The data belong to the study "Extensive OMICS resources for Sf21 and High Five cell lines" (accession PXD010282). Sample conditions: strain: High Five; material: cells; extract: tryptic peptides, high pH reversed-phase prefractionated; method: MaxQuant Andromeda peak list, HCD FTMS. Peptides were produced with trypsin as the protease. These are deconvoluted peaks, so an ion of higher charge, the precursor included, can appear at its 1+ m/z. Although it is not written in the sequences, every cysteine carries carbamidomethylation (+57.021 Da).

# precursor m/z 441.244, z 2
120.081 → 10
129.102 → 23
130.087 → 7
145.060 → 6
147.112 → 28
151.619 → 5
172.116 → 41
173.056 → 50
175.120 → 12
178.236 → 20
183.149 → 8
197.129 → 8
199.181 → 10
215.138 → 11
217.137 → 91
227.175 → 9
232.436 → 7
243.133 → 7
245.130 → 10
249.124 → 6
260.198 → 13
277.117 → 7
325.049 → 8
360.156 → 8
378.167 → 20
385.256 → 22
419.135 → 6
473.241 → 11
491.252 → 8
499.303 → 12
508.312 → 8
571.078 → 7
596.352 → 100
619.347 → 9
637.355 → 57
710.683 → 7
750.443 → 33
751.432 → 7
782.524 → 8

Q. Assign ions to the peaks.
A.
y1 +K: 147.112
y2 +I: 260.198
y4 +FT: 508.312
y5 +E: 637.355
y6 +I: 750.443
b2 +MI: 245.130
y1-H2O: 129.102
y1-NH3: 130.087
y5-H2O: 619.347
a2: 217.137
internal-EFT-H2O: 360.156
internal-EFT: 378.167
internal-IEFT: 491.252
imm. F: 120.081

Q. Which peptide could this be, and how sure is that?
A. MIEFTIK
ID confidence: 95%